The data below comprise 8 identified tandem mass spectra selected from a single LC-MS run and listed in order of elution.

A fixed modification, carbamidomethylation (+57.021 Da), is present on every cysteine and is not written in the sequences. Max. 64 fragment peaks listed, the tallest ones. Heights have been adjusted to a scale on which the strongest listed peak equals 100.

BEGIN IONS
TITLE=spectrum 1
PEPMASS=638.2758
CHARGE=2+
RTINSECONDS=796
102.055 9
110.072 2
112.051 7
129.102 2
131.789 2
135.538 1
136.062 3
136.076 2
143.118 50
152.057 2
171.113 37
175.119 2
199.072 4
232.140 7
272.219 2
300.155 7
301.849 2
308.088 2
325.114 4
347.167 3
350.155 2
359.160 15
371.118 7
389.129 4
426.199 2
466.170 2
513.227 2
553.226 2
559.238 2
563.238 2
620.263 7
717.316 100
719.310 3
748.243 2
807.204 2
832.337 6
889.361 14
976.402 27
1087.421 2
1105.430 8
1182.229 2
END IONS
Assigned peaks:
717.316 → y7
143.118 → a2
171.113 → b2
976.402 → y10
359.160 → y7^2
889.361 → y9
102.055 → Imm-E
1105.430 → y11
620.263 → y6
232.140 → y2
300.155 → b3
832.337 → y8
389.129 → internal ESGD
347.167 → y3
553.226 → y11^2
559.238 → b6
350.155 → y7-18^2
1087.421 → y11-18
563.238 → y5
175.119 → y1
426.199 → b5-18
Likeliest peptide: GIESGDPGTDDGR [confident]
Theoretical neutral mass: 1274.5375 Da
Precursor error: -0.3 ppm
Matched intensity: 85%
From protein: Aspartyl/asparaginyl beta-hydroxylase (ASPH, Q12797)
Neutral mass: 1274.537 Da

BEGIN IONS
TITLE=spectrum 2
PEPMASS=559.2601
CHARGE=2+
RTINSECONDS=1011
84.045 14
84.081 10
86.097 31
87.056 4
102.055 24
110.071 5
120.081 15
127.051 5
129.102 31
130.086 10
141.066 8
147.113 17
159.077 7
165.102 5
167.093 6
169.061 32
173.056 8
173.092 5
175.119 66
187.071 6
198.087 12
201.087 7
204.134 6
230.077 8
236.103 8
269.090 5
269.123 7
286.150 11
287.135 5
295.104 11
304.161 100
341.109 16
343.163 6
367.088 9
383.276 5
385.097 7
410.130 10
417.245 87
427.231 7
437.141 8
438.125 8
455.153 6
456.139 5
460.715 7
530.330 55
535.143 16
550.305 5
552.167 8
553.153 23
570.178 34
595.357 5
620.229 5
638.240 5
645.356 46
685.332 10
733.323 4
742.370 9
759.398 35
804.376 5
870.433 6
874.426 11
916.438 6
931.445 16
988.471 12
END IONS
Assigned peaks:
304.161 → y2
417.245 → y3
175.119 → y1
530.330 → y4
645.356 → y5
759.398 → y6
570.178 → b6-18
169.061 → b2-18
86.097 → Imm-L/I
102.055 → a1
931.445 → y8
341.109 → b4-18
84.045 → Imm-E-18
988.471 → y9
286.150 → y2-18
874.426 → y7
742.370 → y6-17
230.077 → internal DN
173.056 → internal GD
159.077 → a2
187.071 → b2
455.153 → b5-18
343.163 → internal NDL
287.135 → y2-17
456.139 → b5-17
87.056 → Imm-N
Likeliest peptide: EGGDNDLIER [confident]
Theoretical neutral mass: 1116.5047 Da
Precursor error: +0.8 ppm
Matched intensity: 66%
From protein: Adenylosuccinate lyase (ADSL, P30566)
Neutral mass: 1116.506 Da

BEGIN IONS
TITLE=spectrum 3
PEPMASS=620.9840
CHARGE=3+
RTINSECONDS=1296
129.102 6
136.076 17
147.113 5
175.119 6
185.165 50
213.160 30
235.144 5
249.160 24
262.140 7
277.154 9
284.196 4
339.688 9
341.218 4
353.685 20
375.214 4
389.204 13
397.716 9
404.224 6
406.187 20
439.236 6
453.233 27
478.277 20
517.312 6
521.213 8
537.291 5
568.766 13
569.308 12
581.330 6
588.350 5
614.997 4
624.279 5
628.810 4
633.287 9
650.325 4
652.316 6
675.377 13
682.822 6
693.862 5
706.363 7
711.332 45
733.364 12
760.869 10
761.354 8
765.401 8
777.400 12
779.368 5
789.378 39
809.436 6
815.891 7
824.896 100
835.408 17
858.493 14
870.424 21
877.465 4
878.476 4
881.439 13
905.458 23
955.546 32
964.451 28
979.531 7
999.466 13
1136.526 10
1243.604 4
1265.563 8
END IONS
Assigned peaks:
824.896 → y15^2
185.165 → a2
711.332 → y12^2
789.378 → y14^2
213.160 → b2
870.424 → y7
406.187 → y3
999.466 → y8
881.439 → y16^2
568.766 → y9^2
733.364 → y6
1136.526 → y9
760.869 → y13^2
633.287 → y10^2
521.213 → y4
1265.563 → y10
815.891 → y15-18^2
175.119 → y1
682.822 → y11^2
624.279 → y10-18^2
341.218 → b4
284.196 → b3
Likeliest peptide: VLAGVGVEHEHLVDCAR [confident]
Theoretical neutral mass: 1859.9312 Da
Precursor error: -0.6 ppm
Matched intensity: 50%
From protein: Mitochondrial-processing peptidase subunit alpha (PMPCA, Q10713)
Neutral mass: 1859.930 Da
Another precursor seems to contribute: YLECSALTQR (2+, m/z 620.80): b2 277.154, y3 404.224, y4 517.312, y5 588.350, y6 675.377, y7 835.408, y8 964.451

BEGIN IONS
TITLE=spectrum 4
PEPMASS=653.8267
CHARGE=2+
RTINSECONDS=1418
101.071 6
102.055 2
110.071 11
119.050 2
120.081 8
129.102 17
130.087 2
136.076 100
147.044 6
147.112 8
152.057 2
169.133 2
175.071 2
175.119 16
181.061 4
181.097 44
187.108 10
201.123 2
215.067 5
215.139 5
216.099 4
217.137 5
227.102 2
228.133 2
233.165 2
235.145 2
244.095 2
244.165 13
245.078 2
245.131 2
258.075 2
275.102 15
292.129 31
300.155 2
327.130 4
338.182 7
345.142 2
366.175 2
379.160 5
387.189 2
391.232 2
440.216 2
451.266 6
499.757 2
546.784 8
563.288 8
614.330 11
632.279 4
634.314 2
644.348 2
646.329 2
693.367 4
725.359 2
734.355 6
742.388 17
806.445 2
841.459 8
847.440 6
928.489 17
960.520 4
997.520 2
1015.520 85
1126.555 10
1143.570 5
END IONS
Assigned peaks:
136.076 → Imm-Y
1015.520 → y8
292.129 → b2
742.388 → y5
928.489 → y7
175.119 → y1
275.102 → b2-17
614.330 → y4
187.108 → internal SV
1126.555 → y9-17
841.459 → y6
563.288 → y9-18^2
338.182 → y2
101.071 → Imm-Q
451.266 → y3
1143.570 → y9
379.160 → b3
216.099 → internal QS
175.071 → internal SS
440.216 → internal YLY
228.133 → internal VQ
725.359 → y5-17
Likeliest peptide: YQSSVQYLYR [confident]
Theoretical neutral mass: 1305.6354 Da
Precursor error: +2.7 ppm
Matched intensity: 64%
From protein: Dynein axonemal assembly factor 5 (DNAAF5, Q86Y56)
Neutral mass: 1305.639 Da

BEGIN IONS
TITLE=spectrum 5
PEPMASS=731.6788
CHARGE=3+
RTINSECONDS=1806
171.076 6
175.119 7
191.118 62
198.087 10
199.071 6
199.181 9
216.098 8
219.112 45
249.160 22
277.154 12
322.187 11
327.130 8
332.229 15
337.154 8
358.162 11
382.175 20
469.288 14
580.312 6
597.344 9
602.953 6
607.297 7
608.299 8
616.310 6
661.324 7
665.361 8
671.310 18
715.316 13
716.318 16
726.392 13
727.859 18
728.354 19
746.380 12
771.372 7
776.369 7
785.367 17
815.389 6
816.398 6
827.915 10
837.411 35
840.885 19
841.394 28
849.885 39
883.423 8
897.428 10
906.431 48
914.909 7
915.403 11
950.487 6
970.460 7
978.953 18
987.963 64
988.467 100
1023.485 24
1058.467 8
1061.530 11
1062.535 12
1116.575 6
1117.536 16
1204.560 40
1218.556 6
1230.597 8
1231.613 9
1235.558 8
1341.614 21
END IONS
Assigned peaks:
988.467 → y16^2 13C
987.963 → y16^2
191.118 → a2
906.431 → y15^2
219.112 → b2
1204.560 → y10
849.885 → y14^2
841.394 → y14-18^2 13C
1023.485 → y17^2
249.160 → internal YL-28
1341.614 → y11
382.175 → b3
840.885 → y14-18^2
728.354 → y12^2 13C
671.310 → y11^2
727.859 → y12^2
978.953 → y16-18^2
785.367 → y13^2
1117.536 → y9
332.229 → y3
469.288 → y4
726.392 → y6
277.154 → internal YL
358.162 → internal LED
897.428 → y15-18^2
597.344 → y5
776.369 → y13-18^2
970.460 → y8-18
580.312 → y5-17
Likeliest peptide: FAYLEDLHSEFDEQHGKK [confident]
Theoretical neutral mass: 2192.0174 Da
Precursor error: -1.3 ppm
Matched intensity: 70%
From protein: Vesicle-trafficking protein SEC22b (SEC22B, O75396)
Neutral mass: 2192.015 Da

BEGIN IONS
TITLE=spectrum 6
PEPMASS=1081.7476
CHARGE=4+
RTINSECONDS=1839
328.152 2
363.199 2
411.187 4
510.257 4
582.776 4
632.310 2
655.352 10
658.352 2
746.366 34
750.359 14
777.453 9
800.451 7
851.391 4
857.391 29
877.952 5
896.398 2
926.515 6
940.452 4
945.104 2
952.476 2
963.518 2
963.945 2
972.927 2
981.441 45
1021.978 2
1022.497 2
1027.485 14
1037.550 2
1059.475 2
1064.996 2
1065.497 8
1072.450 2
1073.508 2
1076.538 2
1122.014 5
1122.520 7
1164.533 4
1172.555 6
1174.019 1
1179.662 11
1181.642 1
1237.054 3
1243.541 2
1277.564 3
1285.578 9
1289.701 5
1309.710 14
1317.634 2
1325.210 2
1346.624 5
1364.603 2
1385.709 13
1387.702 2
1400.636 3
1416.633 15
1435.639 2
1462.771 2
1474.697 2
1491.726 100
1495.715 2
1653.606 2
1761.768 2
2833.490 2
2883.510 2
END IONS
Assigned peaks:
857.391 → y23^3
1416.633 → y25^2
1179.662 → y11
1285.578 → y23^2
1122.520 → y20^2 13C
926.515 → y8
1172.555 → y21^2
1122.014 → y20^2
1237.054 → y22^2
1474.697 → b12-18
963.945 → y17^2
1064.996 → y19^2
1462.771 → y13-17
Likeliest peptide: [Carbamyl]-ALLCYNRGCGQRFDPETNSDDACTYHPGVPVFHDALK [fairly confident]
Theoretical neutral mass: 4322.9320 Da
Precursor error: +6.8 ppm
Matched intensity: 21%
From protein: Cysteine and histidine-rich domain-containing protein 1 (CHORDC1, Q9UHD1)
Neutral mass: 4322.961 Da

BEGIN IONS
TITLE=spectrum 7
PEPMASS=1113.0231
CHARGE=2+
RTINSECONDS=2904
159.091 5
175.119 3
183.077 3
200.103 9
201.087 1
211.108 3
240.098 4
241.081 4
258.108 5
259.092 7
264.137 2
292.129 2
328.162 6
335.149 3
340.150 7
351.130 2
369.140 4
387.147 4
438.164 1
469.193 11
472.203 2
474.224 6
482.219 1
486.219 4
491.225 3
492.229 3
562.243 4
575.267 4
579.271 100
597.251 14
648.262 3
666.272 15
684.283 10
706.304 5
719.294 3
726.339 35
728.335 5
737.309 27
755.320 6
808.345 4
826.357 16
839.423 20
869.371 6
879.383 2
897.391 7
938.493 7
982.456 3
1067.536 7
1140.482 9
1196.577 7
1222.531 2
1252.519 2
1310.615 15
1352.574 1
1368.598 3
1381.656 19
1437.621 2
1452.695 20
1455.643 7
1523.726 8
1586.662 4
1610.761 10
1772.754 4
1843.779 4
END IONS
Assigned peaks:
579.271 → y4
726.339 → y5
839.423 → y6
1452.695 → y12
1381.656 → y11
826.357 → b8-17
1310.615 → y10
597.251 → b5-17
469.193 → b4-17
684.283 → b6-17
1610.761 → y14
1140.482 → b11-17
1523.726 → y13
1067.536 → y8
259.092 → internal EE
938.493 → y7
897.391 → b9-17
1196.577 → y9
340.150 → b3-17
328.162 → internal AAAN
755.320 → b7-17
258.108 → internal EQ
240.098 → internal EQ-18
562.243 → y4-17
241.081 → internal EE-18
486.219 → b4
1368.598 → b13-17
175.119 → y1
211.108 → b2-17
335.149 → y2
472.203 → internal NEEV
482.219 → y3
Likeliest peptide: QVEEQSAAANEEVLFPFCR as its M+1 isotope [fairly confident]
Theoretical neutral mass: 2223.0266 Da
Matched intensity: 72%
From protein: Centrosomal protein of 170 kDa (CEP170, Q5SW79)
Neutral mass: 2224.032 Da (M+1 peak)

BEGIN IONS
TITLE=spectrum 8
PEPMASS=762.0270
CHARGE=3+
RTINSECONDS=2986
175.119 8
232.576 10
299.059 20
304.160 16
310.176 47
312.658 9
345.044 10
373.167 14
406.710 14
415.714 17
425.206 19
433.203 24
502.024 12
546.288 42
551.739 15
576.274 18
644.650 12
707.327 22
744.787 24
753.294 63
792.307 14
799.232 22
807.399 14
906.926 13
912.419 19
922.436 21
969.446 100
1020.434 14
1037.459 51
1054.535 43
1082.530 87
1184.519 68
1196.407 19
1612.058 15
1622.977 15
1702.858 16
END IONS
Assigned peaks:
969.446 → b9-17
1082.530 → b10-17
1184.519 → y9
1037.459 → y8
546.288 → y4
433.203 → y3
922.436 → y7
912.419 → b8-17
304.160 → y2
807.399 → y6
1020.434 → y8-17
175.119 → y1
Likeliest peptide: QLPFRGDDGIFDDNFIEER as its M+1 isotope [fairly confident]
Theoretical neutral mass: 2282.0604 Da
Matched intensity: 49%
From protein: Sorting nexin-3 (SNX3, O60493)
Neutral mass: 2283.059 Da (M+1 peak)

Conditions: The sample was prepared from Homo sapiens. Sample details: run type: fraction series; strain: Hep3B; material: cells; health: hepatocellular carcinoma; method: Q Exactive, data-dependent LC-MS/MS; fraction: fraction 4. The method of fragmentation was HCD.